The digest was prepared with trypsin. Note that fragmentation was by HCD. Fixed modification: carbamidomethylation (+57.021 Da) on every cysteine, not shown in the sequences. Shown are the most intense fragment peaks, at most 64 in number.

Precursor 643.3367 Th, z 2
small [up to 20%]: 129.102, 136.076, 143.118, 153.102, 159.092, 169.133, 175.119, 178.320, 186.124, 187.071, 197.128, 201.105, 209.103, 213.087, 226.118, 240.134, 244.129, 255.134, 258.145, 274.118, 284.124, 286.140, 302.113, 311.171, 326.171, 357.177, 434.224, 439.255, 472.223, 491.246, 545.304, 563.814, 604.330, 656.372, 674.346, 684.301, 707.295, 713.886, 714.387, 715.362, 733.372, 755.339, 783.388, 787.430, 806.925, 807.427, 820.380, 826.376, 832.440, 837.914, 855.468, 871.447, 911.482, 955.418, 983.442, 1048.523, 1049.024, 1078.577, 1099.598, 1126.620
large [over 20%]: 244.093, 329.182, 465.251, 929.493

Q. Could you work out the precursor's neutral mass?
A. Applying (m/z − 1.00728) × 2 yields 1284.659 Da.

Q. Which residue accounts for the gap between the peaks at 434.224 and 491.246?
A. The gap comes to 57.022. The residue that fits is glycine (G), residue mass 57.021.

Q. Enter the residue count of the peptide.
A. 13 residues long.

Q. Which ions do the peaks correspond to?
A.
434.224,y4
491.246,y5
604.330,y6
733.372,y7
832.440,y8
929.493,y9
465.251,y9++
1099.598,y11
187.071,b2
244.093,b3
357.177,b4
129.102,y1-H2O
258.145,y2-H2O
715.362,y7-H2O
911.482,y9-H2O
329.182,a4
169.133,internal PV-CO
197.128,internal PV
286.140,internal DGL
326.171,internal PVE
439.255,internal LPVE

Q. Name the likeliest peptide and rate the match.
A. ADGLPVEIGGTEK
Probability: 0.99
Probably mixed in: KDPMPDAAEWDGKPNKIEQLER, charge 4, m/z 642.57; its peaks: y1 175.119, b2 244.129, b4 472.223, y4 545.304, y5 674.346, b6 684.301, b7 755.339, y6 787.430, b8 826.376, b9 955.418, y9 1126.620